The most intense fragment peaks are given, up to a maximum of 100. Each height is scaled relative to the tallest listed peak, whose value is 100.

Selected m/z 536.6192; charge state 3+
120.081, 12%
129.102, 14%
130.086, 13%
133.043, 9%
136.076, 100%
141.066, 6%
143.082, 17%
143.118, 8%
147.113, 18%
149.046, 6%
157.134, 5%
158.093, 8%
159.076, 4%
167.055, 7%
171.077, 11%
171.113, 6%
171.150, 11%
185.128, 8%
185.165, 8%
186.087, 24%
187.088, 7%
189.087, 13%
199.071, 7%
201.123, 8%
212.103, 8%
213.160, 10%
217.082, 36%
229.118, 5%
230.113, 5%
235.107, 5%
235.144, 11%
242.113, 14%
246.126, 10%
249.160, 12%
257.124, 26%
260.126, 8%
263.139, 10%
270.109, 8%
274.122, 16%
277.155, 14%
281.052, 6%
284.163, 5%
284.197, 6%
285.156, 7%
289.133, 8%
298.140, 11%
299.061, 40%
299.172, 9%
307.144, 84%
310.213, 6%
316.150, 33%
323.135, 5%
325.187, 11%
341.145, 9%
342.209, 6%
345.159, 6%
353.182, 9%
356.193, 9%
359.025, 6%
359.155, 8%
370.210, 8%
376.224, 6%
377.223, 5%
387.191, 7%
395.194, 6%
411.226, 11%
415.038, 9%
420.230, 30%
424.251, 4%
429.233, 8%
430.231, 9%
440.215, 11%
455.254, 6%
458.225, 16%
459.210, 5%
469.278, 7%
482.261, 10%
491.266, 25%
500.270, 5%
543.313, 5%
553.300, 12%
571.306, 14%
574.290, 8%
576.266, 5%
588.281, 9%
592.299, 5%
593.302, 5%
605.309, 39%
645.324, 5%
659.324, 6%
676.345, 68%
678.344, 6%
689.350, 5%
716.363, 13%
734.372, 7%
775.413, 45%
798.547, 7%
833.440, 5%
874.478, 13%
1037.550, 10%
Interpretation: AASEVLYVVANALC[Carbamidomethyl]K (0.99)
PTMs: carbamidomethylation on C14
Chemical formula: C71H118N18O22S
Bonds covered: 13 of 14
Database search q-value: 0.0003
Fragment assignments:
| m/z | ion |
|---|---|
| 147.113 | y_1 |
| 307.144 | y_2 |
| 420.230 | y_3 |
| 491.266 | y_4 |
| 605.309 | y_5 |
| 676.345 | y_6 |
| 775.413 | y_7 |
| 874.478 | y_8 |
| 1037.550 | y_9 |
| 143.082 | b_2 |
| 230.113 | b_3 |
| 359.155 | b_4 |
| 458.225 | b_5 |
| 571.306 | b_6 |
| 734.372 | b_7 |
| 833.440 | b_8 |
| 129.102 | y_1-H2O |
| 130.086 | y_1-NH3 |
| 289.133 | y_2-H2O |
| 588.281 | y_5-NH3 |
| 659.324 | y_6-NH3 |
| 429.233 | y_8-NH3++ |
| 212.103 | b_3-H2O |
| 341.145 | b_4-H2O |
| 440.215 | b_5-H2O |
| 553.300 | b_6-H2O |
| 716.363 | b_7-H2O |
| 430.231 | a_5 |
| 543.313 | a_6 |
| 141.066 | internal AS-H2O |
| 143.118 | internal VA-CO |
| 157.134 | internal AL-CO |
| 158.093 | internal AN-CO |
| 159.076 | internal AS |
| 171.113 | internal VA |
| 185.128 | internal AL |
| 185.165 | internal VL-CO |
| 186.087 | internal AN |
| 189.087 | internal SE-CO |
| 199.071 | internal SE-H2O |
| 201.123 | internal EV-CO |
| 213.160 | internal VL |
| 217.082 | internal SE |
| 229.118 | internal EV |
| 235.144 | internal YV-CO |
| 246.126 | internal LC[Carbamidomethyl]-CO |
| 249.160 | internal LY-CO |
| 257.124 | internal ANA |
| 263.139 | internal YV |
| 274.122 | internal LC[Carbamidomethyl] |
| 277.155 | internal LY |
| 285.156 | internal VAN |
| 298.140 | internal SEV-H2O |
| 299.172 | internal NAL |
| 316.150 | internal SEV |
| 345.159 | internal ALC[Carbamidomethyl] |
| 356.193 | internal VANA |
| 370.210 | internal ANAL |
| 376.224 | internal VLY |
| 133.043 | imm(C(cam)) |
| 136.076 | imm(Y) |

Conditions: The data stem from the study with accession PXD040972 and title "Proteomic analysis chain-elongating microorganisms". Experimental condition: organism: Clostridium kluyveri-dominated enrichment culture; material: cell pellet; medium: mineral medium. Protease used: trypsin. Fragmentation by HCD; spectra measured on Q Exactive.